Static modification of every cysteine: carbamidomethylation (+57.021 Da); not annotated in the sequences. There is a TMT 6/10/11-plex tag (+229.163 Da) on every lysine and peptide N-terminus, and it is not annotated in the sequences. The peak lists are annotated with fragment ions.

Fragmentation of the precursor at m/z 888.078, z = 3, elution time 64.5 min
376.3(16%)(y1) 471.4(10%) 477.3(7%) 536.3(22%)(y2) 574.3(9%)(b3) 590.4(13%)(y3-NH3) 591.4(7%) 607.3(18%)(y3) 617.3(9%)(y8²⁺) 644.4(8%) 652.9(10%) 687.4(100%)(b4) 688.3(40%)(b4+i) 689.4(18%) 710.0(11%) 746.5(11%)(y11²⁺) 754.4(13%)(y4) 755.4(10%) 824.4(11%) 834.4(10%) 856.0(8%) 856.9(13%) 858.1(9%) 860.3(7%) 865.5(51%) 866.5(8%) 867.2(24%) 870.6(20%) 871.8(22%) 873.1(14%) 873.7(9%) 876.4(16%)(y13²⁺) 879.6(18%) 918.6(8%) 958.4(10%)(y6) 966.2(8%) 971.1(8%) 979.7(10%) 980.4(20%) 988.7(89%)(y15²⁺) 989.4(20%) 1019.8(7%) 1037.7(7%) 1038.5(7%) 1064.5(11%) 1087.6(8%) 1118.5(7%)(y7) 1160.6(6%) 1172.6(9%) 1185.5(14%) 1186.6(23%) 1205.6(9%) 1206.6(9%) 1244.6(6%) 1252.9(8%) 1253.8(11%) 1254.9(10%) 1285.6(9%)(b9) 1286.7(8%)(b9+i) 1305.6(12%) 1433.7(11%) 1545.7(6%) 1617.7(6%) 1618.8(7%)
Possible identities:
1. SQEIPQQMNGSDCGM[Oxidation]FACK (prob. 0.99)
Modifications: oxidation on M15
Molecular formula: C103[13C]8H178N28[15N]2O37S4
Bond coverage: 12 of 18
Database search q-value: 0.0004
Species: Homo sapiens
Observed mass: 2661.212 Da

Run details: The sample was prepared from Homo sapiens. Sample conditions: run type: fraction series; strain: Jurkat; material: cells; health: T-cell acute lymphoblastic leukemia cell line; time: 4 hours; tmt channels: vehicle (DMSO) x3, ALV1 1 µM, ALV2 1 µM; fraction: 4. The protease here was trypsin. Mass spectrometer Orbitrap Fusion Lumos, fragmentation CID. Fragment masses are of low resolution, good to about 0.5 m/z.